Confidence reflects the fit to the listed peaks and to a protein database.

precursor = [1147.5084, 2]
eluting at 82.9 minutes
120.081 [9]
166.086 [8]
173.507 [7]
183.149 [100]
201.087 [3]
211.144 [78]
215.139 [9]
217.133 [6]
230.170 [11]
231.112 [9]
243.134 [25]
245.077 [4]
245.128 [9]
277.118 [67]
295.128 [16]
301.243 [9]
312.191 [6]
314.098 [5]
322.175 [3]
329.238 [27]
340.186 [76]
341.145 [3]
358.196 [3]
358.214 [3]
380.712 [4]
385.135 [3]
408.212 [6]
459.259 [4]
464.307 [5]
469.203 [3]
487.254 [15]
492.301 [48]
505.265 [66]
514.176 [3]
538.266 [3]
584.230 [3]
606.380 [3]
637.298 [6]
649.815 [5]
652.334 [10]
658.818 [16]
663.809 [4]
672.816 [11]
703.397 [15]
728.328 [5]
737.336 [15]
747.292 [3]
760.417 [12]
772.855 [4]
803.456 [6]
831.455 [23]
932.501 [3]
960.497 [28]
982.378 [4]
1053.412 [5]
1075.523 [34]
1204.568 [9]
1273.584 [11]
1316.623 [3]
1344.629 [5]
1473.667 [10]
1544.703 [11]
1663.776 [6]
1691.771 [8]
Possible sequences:
* (tmt)-VYPNGAEDES(ph)AEAFPLEF | high
Modified residues: a TMT 6/10/11-plex tag on the N-terminus and phosphorylation on S10 | Theoretical neutral mass: 2293.0031 Da | Error: -0.4 ppm | Share of listed intensity explained: 85% | Bond coverage: 13 of 17 | Precursor neutral mass: 2293.002 Da | Peptide ends: one end was not made by the enzyme
What each peak is:
166.086: y1
295.128: y2
408.212: y3
505.265: y4
652.334: y5
329.238: b1
492.301: b2
703.397: b4
760.417: b5
831.455: b6
960.497: b7
1075.523: b8
1204.568: b9
277.118: y2-H2O
487.254: y4-H2O
1273.584: b10-H3PO4
1344.629: b11-H3PO4
1473.667: b12-H3PO4
1544.703: b13-H3PO4
1691.771: b14-H3PO4
301.243: a1
464.307: a2
803.456: a6
932.501: a7
183.149: int PL-CO
201.087: int AE
211.144: int PL
215.139: int LE-CO
217.133: int FP-CO
243.134: int LE
245.077: int ED
245.128: int FP
322.175: int PLE-H2O
340.186: int PLE
358.214: int FPL
469.203: int PNGAE
584.230: int PNGAED
120.081: imm. F
230.170: tag ion

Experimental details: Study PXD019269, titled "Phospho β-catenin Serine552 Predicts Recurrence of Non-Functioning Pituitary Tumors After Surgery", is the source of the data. The biological material was derived from Homo sapiens. Sample conditions: material: pituitary tumour tissue; clinical group: non-functioning pituitary tumour; extract: TiO2 phosphopeptide enrichment; tmt channels: non-invasive/non-recurrent (126), invasive (127, 129), recurrent (130); fraction: bRPLC fraction 9. Digestion of the proteins employed trypsin. Instrument = LTQ Orbitrap; fragmentation = HCD.